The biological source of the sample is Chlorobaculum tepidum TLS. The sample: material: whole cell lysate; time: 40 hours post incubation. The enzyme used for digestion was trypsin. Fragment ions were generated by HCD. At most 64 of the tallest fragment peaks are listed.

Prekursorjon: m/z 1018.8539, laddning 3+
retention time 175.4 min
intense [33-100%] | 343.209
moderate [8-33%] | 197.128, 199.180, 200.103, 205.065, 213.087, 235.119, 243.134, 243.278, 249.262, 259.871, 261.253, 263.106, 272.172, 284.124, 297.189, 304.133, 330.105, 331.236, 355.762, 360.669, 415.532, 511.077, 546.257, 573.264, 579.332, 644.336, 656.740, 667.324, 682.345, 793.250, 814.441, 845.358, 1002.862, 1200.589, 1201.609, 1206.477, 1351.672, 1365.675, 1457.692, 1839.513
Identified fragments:
199.180 → a2
284.124 → int DPA
304.133 → int M(ox)GV
343.209 → y3
644.336 → y6
814.441 → y8
1200.589 → y11
1457.692 → y14
Best hit: LLEM(ox)GVPVVVALNM(ox)VDAAEEQGISVDPAR (60%)
Observed mass: 3053.540 Da